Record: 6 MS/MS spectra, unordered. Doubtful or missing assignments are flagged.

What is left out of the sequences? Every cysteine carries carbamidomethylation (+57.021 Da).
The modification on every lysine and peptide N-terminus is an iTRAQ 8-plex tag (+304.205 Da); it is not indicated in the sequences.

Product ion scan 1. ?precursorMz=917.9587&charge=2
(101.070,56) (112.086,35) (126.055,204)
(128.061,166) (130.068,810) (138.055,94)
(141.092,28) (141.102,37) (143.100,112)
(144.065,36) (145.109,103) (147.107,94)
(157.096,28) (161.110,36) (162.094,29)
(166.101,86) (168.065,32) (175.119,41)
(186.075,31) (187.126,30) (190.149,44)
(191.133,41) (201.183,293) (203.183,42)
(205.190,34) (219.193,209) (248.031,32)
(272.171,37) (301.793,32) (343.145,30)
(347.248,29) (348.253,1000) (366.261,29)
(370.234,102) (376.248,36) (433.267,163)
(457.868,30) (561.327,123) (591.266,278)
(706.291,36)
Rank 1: QQIGGNNLN[+0.9840]NNMGR
Posterior probability: 50%
Alternatives: something else, 50%
What each peak is: 175.119 [y1 +R], 591.266 [y5], 706.291 [y6 +N[+0.9840]], 433.267 [b1 +Q], 561.327 [b2 +Q], 101.070 [Q immonium], 112.086 [R-NH3 immonium]

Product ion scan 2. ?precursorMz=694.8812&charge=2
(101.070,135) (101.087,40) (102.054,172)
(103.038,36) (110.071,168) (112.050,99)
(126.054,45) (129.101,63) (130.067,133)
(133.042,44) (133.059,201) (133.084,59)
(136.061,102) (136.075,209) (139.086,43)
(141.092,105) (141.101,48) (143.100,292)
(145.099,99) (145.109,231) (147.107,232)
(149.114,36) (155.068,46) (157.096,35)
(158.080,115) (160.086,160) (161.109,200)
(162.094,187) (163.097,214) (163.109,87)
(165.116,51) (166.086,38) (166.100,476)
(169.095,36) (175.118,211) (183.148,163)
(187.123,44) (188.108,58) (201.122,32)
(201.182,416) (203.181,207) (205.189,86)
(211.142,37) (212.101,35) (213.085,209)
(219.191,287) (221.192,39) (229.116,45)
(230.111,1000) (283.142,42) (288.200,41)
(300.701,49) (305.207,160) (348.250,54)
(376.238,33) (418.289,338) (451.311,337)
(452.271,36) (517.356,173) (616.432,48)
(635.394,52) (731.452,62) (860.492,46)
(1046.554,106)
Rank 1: IVVDEEGLPN
Posterior probability: 99%
PTMs: only the fixed ones
Elemental formula: C54[13C]7H101N14[15N]O21
Monoisotopic mass: 1387.7502 Da
Intensity explained: 29%
What each peak is: 133.059 [y1 +N], 230.111 [y2 +P], 418.289 [b1 +I], 517.356 [b2 +V], 616.432 [b3 +V], 731.452 [b4 +D], 860.492 [b5 +E], 1046.554 [b7 +EG], 212.101 [y2-H2O], 213.085 [y2-NH3], 102.054 [E immonium], 305.207 [cleaved tag]

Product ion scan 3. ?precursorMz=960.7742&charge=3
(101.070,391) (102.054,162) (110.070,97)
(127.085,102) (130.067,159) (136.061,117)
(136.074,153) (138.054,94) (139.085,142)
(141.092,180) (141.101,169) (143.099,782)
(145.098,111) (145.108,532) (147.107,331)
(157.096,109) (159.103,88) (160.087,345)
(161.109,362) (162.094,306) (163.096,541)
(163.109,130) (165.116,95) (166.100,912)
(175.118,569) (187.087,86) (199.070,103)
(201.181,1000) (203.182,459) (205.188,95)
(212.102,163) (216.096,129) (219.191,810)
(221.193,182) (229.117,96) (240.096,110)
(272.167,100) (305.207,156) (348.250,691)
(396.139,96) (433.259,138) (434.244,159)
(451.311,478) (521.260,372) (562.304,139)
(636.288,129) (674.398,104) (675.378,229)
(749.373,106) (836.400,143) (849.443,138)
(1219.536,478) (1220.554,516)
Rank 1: Q[+0.9840]GALS[+79.9663]SSESSTQIGPNDSLDSSATR
Posterior probability: 85%
Alternatives: something else, 15%
PTMs: deamidation on Q1 and phosphorylation on S5
Elemental formula: C105[13C]7H187N33[15N]O52P
Monoisotopic mass: 2879.2976 Da
Intensity explained: 21%
What each peak is: 175.118 [y1 +R], 521.260 [y5], 636.288 [y6 +D], 749.373 [y7 +L], 836.400 [y8 +S], 1219.536 [y12], 434.244 [b1 +Q[+0.9840]], 562.304 [b3 +GA], 675.378 [b4 +L], 101.070 [Q immonium], 102.054 [E immonium], 305.207 [cleaved tag]

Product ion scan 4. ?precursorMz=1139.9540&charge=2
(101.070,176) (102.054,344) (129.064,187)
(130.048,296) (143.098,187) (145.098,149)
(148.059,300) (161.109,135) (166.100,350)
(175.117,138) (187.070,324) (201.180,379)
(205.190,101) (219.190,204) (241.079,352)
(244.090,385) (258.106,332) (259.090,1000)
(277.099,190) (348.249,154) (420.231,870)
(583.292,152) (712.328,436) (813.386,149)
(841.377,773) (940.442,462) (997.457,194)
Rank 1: DYEEVGMDSGDGEGEGAEE
Posterior probability: 90%
PTMs: only the fixed ones
Elemental formula: C84[13C]7H135N22[15N]O43S
Monoisotopic mass: 2277.9010 Da
Intensity explained: 75%
What each peak is: 148.059 [y1 +E], 277.099 [y2 +E], 420.231 [b1 +D], 583.292 [b2 +Y], 712.328 [b3 +E], 841.377 [b4 +E], 940.442 [b5 +V], 997.457 [b6 +G], 130.048 [y1-H2O], 259.090 [y2-H2O], 813.386 [a4], 101.070 [int(GA-CO)], 129.064 [int(GA)], 187.070 [int(GE)], 244.090 [int(GEG)], 258.106 [int(EGA)], 102.054 [E immonium]

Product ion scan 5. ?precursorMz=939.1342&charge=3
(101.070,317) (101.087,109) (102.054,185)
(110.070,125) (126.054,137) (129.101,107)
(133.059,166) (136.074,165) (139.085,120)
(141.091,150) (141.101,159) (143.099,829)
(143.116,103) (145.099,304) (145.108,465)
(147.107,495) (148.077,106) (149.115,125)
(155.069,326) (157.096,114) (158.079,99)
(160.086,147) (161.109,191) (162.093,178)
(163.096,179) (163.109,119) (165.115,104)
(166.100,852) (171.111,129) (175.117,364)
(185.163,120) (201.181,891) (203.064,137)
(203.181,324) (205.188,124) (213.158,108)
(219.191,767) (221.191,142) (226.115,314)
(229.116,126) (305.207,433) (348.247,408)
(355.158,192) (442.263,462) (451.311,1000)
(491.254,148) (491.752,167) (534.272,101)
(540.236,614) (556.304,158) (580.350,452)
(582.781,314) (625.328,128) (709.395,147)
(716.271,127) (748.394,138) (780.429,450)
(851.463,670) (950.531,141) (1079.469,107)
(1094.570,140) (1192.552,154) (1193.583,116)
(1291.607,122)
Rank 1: HNS[+79.9663]GLEGIVIDSGNSVAAEEK with an M+1 precursor
Posterior probability: 70%
Alternatives: HNS[+79.9663]GLEGIVIDSGN[+0.9840]SVAAEEK, 30%
Protein's organism: Drosophila melanogaster
What each peak is (best match): 451.311 [y1 +K], 580.350 [y2 +E], 709.395 [y3 +E], 780.429 [y4 +A], 851.463 [y5 +A], 950.531 [y6 +V], 442.263 [b1 +H], 556.304 [b2 +N], 1079.469 [b7], 540.236 [b7 2+], 1192.552 [b8 +I], 1291.607 [b9 +V], 625.328 [b3-H3PO4], 491.254 [b7-H3PO4 2+], 1094.570 [b8-H3PO4], 102.054 [E immonium], 110.070 [H immonium], 305.207 [cleaved tag], 491.752 [b7-H3PO4 2+ isotope]

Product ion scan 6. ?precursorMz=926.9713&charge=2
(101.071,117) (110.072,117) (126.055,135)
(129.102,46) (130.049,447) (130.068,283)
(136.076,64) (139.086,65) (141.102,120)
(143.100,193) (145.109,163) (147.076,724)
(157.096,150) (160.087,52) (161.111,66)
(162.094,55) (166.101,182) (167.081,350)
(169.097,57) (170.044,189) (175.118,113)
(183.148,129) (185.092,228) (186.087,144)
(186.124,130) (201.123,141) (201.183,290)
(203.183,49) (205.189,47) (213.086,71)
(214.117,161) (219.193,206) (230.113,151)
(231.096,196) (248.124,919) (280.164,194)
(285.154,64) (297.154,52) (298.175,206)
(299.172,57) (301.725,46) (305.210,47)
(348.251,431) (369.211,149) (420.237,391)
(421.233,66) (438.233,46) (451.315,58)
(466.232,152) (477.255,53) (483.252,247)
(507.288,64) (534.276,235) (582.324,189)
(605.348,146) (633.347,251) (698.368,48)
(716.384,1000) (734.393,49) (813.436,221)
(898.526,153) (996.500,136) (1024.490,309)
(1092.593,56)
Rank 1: DGGVT[+79.9663]PLPSLANVTQ
Posterior probability: 65%
Alternatives: DGGVTPLPS[+79.9663]LANVTQ, 30%
Protein's organism: Drosophila melanogaster
What each peak is (best match): 147.076 [y1 +Q], 248.124 [y2 +T], 420.237 [b1 +D], 477.255 [b2 +G], 534.276 [b3 +G], 633.347 [b4 +V], 1024.490 [b7 +T[+79.9663]PL], 130.049 [y1-NH3], 230.113 [y2-H2O], 231.096 [y2-NH3], 716.384 [b5-H3PO4], 813.436 [b6-H3PO4], 605.348 [a4], 996.500 [a7], 129.102 [int(GV-CO)], 157.096 [int(GV)], 167.081 [int(PS-H2O)], 185.092 [int(PS)], 186.087 [int(AN)], 186.124 [int(NV-CO)], 201.123 [int(SL)], 214.117 [int(NV)], 280.164 [int(LPS-H2O)], 285.154 [int(ANV)], 298.175 [int(LPS)], 299.172 [int(LAN)], 369.211 [int(PSLA)], 483.252 [int(PSLAN)], 582.324 [int(PSLANV)], 101.071 [Q immonium], 305.210 [cleaved tag]

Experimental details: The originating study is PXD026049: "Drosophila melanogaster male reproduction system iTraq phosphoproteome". Species sampled: Drosophila melanogaster. Sample conditions: material: male reproductive system (testis, accessory gland, ejaculatory duct, ejaculatory bulb); extract: TiO2 phosphopeptide enrichment; mixed conditions: Wolbachia wMel-infected and uninfected males, 3 replicates each. Proteins were cut into peptides with trypsin. The instrument in this experiment was Q Exactive HF; ions were fragmented by HCD.